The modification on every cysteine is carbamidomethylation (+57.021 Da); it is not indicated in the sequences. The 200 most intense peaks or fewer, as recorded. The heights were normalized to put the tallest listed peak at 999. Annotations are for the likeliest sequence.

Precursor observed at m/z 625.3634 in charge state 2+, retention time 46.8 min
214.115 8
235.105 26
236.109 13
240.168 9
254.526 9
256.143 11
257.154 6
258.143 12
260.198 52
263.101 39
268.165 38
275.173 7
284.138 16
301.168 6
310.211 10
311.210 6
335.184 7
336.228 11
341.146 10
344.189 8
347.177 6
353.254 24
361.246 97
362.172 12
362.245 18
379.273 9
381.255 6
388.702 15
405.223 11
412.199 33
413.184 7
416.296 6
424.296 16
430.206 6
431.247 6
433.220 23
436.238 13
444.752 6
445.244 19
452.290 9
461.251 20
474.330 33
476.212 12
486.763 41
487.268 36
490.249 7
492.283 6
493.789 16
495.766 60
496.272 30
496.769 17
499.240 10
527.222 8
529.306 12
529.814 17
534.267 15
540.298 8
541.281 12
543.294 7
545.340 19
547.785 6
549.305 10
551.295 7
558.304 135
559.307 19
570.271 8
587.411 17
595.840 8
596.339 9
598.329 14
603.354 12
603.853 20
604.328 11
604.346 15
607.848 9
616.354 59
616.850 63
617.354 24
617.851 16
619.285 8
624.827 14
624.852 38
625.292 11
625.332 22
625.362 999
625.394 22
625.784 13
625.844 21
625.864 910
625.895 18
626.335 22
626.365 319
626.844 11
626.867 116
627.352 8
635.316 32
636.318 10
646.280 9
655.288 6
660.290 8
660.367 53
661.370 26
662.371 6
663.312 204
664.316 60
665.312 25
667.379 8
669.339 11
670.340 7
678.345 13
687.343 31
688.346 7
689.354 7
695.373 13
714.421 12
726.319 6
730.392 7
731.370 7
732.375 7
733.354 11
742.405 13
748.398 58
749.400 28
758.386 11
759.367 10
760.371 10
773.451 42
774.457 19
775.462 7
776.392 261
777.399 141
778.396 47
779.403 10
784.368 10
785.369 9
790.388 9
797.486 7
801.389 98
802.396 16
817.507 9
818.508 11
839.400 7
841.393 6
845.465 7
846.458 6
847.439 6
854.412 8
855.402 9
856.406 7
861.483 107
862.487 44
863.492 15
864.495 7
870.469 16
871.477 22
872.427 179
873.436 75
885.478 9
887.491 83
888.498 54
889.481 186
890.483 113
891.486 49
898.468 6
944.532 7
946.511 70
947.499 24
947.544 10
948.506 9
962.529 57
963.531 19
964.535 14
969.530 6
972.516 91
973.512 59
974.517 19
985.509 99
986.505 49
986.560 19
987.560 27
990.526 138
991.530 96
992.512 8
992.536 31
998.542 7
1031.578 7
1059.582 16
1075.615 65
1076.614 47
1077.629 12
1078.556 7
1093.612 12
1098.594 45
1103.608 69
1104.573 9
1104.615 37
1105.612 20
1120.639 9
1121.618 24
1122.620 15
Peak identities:
- y2, 260.198
- y3, 361.246
- y4, 474.330
- y5, 587.411
- y7, 817.507
- y9, 1093.612
- b3, 433.220
- b4, 534.267
- b5, 663.312
- b6, 776.392
- b6²⁺, 388.702
- b7, 889.481
- b7²⁺, 445.244
- b8, 990.526
- b8²⁺, 495.766
- b9, 1103.608
- y9-H2O, 1075.615
- b5-NH3, 646.280
- b6-H2O, 758.386
- b6-NH3, 759.367
- b7-H2O, 871.477
- b7-H2O²⁺, 436.238
- b8-H2O, 972.516
- b8-H2O²⁺, 486.763
- a3, 405.223
- a5, 635.316
- a6, 748.398
- a7, 861.483
- a8, 962.529
- prec-H2O²⁺, 616.354
- prec-NH3²⁺, 616.850
- prec²⁺, 625.362
- y3+i, 362.245
- b8-H2O²⁺+i, 487.268
- b8²⁺+i, 496.272
- b8²⁺+2i, 496.769
- prec-NH3²⁺+i, 617.354
- prec-NH3²⁺+2i, 617.851
- a5+i, 636.318
- b5+i, 664.316
- a6+i, 749.400
- b6-NH3+i, 760.371
- b6+i, 777.399
- b6+2i, 778.396
- b6+3i, 779.403
- a7+i, 862.487
- a7+2i, 863.492
- a7+3i, 864.495
- b7+i, 890.483
- b7+2i, 891.486
- a8+i, 963.531
- a8+2i, 964.535
- b8-H2O+i, 973.512
- b8-H2O+2i, 974.517
- b8+i, 991.530
- b8+2i, 992.536
- y9-H2O+i, 1076.614
- b9+i, 1104.615
- b9+2i, 1105.612
Peptide: RFETELITLK
Estimated probability: 0.99
Other contenders: none found
Mods: none | Chemical formula: C57H96N14O17 | Mass error: +3.6 ppm | Share of listed intensity explained: 50% | Observed mass: 1248.712 Da | Order taken from the database: F2-E3

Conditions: The sample derives from Adineta vaga. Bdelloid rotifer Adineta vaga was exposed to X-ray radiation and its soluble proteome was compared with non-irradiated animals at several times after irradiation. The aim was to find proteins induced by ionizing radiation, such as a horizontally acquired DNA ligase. Sample details: material: whole animal soluble protein extract. The protease here was trypsin. Tandem mass spectra were obtained on timsTOF Pro.